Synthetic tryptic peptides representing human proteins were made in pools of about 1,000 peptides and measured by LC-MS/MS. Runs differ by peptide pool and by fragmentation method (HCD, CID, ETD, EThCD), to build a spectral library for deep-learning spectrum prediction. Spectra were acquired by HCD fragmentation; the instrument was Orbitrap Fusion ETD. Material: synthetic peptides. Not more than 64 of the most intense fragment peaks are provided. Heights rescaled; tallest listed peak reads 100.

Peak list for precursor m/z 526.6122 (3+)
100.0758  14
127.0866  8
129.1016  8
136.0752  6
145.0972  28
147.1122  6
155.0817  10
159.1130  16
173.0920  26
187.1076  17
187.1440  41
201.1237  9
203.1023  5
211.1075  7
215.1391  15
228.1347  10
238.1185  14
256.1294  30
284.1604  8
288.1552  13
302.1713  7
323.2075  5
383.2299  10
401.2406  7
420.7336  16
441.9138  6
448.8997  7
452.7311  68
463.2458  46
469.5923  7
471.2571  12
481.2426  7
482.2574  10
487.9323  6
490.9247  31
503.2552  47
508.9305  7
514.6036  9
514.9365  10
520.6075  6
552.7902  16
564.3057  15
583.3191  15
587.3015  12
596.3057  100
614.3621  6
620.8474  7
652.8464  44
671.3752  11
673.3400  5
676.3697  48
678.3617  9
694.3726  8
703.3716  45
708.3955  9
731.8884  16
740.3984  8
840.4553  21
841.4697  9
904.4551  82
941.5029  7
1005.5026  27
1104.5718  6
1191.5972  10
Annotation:
y1 147.1122
y5 678.3617
y7 904.4551
y7(2+) 452.7311
y8 1005.5026
y8(2+) 503.2552
y9 1104.5718
y9(2+) 552.7902
y10 1191.5972
y10(2+) 596.3057
y11(2+) 652.8464
y12(2+) 703.3716
b2 173.0920
y1-18 129.1016
y5-64 614.3621
y7-64 840.4553
y7-64(2+) 420.7336
y8-64 941.5029
y8-64(2+) 471.2571
y10-64(2+) 564.3057
y10-18(2+) 587.3015
y11-64(2+) 620.8474
y12-64(2+) 671.3752
y12-18(2+) 694.3726
b2-18 155.0817
b3-18 256.1294
a2 145.0972
precursor-18(3+) 520.6075
internal SV-28 159.1130
internal SV 187.1076
internal TL-28 187.1440
internal LS 201.1237
internal TT 203.1023
internal TL 215.1391
internal TLS-18 284.1604
internal SVT 288.1552
internal TLS 302.1713
internal TLSV 401.2406
y7-64+i 841.4697
Best hit: ATTLSVTPEM[Oxidation]ERVK
Estimated confidence: 99%
PTMs: oxidation on M10
Elemental formula: C66H116N18O24S
Theoretical neutral mass: 1576.8131 Da
Intensity explained: 72%
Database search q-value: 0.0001
Observed mass: 1576.815 Da